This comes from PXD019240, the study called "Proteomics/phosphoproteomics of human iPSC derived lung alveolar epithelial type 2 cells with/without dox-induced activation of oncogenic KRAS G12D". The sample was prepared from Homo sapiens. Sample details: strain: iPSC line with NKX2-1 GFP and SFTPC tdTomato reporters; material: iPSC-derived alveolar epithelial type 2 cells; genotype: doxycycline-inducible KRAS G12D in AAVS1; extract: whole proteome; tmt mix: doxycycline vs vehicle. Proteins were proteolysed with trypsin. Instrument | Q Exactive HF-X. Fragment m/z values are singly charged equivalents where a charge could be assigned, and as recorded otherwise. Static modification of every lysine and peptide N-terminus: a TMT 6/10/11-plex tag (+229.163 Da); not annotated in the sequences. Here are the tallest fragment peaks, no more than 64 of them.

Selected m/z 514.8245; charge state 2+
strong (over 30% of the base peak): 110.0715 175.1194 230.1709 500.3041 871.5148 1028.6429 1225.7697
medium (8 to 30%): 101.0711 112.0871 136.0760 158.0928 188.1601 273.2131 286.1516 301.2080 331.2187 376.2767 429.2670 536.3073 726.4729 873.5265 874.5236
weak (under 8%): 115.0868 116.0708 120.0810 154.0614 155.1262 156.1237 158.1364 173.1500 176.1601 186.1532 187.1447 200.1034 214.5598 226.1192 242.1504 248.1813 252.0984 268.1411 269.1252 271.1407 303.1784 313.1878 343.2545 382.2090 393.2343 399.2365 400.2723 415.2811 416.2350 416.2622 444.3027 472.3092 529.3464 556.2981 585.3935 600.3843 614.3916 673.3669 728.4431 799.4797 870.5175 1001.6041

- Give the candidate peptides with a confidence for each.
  {"AQALLQR": 0.98}

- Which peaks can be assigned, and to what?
  101.0711 → imm. Q
112.0871 → imm. R-NH3
158.0928 → y1-NH3
175.1194 → y1
230.1709 → tag ion
273.2131 → a1
286.1516 → y2-NH3
301.2080 → b1
303.1784 → y2
313.1878 → int. QAL
399.2365 → y3-NH3
416.2622 → y3
429.2670 → b2
472.3092 → a3
500.3041 → b3
529.3464 → y4
600.3843 → y5
726.4729 → b5
728.4431 → y6
1028.6429 → precursor